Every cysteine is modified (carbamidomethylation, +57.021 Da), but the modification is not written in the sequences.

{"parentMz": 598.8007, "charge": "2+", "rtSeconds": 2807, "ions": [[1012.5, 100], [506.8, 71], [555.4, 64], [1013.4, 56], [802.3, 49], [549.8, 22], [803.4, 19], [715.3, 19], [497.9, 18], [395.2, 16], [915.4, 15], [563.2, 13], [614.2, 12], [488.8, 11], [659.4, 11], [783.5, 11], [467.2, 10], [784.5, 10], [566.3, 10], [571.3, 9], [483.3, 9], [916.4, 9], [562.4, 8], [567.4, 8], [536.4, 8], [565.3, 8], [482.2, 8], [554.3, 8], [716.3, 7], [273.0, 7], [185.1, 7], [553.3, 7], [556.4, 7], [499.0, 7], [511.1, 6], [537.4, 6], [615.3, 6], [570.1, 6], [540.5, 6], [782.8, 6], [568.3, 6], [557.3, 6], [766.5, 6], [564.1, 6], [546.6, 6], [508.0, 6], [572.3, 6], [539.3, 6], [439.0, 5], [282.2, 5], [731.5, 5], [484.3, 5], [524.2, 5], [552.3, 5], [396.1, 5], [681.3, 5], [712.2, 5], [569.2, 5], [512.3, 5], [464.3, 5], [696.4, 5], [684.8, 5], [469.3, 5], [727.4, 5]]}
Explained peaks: y3 +YER (467.2) | y4 +F (614.2) | y5 +T (715.3) | y6 +S (802.3) | y7 +L (915.4) | y8 +P (1012.5) | y8²⁺ (506.8) | y9²⁺ +P (555.4) | b2 +SP (185.1) | b3 +P (282.2) | b4 +L (395.2) | b5 +S (482.2) | y8-H2O²⁺ (497.9) | b5-H2O (464.3) | b6-H2O (565.3) | b4+i (396.1) | y4+i (615.3) | y5+i (716.3) | y6+i (803.4) | y7+i (916.4) | y8+i (1013.4)
Putative IDs:
- SPPLSTFYER, 0.99
Calculated monoisotopic mass: 1195.5873 Da | Precursor error: -0.4 ppm | Intensity explained: 62% | Bond coverage: 7 of 9 | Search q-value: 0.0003 | Precursor neutral mass: 1195.587 Da | Residues the ladder does not order: Y8-R10

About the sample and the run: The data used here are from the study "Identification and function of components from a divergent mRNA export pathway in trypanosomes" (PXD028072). Biological source: Trypanosoma cruzi Dm28c. Sample details: strain: Dm28c; genotype: wild type. The proteins had been digested by trypsin. Mass spectrometer: LTQ Orbitrap XL ETD. Fragment masses are of low resolution, good to about 0.5 m/z.